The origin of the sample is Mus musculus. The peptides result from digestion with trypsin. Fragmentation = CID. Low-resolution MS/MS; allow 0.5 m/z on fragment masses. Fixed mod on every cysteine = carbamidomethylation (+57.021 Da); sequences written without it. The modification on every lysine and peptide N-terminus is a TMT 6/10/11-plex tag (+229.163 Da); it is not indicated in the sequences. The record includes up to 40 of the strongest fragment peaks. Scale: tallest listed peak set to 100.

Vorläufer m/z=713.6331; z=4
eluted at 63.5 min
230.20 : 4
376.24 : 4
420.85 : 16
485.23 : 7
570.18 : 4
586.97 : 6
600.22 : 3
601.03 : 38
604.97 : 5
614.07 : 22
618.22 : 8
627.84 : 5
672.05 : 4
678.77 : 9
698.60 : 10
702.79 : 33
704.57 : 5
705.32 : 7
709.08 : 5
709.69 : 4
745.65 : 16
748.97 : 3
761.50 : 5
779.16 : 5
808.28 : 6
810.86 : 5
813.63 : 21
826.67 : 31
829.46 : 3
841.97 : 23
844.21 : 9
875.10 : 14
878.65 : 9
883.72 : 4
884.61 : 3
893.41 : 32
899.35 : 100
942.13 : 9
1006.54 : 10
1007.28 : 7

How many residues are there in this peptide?
Residues: 20.

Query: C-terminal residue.
Arginine [R].

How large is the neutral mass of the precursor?
Result 2850.503 Da; calc: (m/z − 1.00728) × 4.

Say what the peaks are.
570.18 y4 | 420.85 y6^2 +NR | 485.23 y7^2 +E | 614.07 y9^2 +QE | 678.77 y10^2 +E | 826.67 y13^2 +PQA | 745.65 y16^3 +PQK | 808.28 y18^3 +ST | 841.97 y19^3 +T | 618.22 b4 | 601.03 b7^2 +PQK | 748.97 b10^2 +PQA | 813.63 b11^2 +E | 942.13 b13^2 +QE | 1006.54 b14^2 +E | 844.21 b18^3 | 893.41 b19^3 +F

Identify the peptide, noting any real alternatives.
* VTSTPQKPQAEQEENRFTFR	99%

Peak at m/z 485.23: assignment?
m/z 485.23 is labelled y7^2, which refers to the last 7 residues (ENRFTFR), charge 2+.

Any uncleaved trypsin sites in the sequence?
Count: 1. Location: after R16.

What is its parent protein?
Anaphase-promoting complex subunit 1 (Anapc1, P53995), residues 899 to 918.

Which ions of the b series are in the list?
b4, b7, b10, b11, b13, b14, b18 and b19.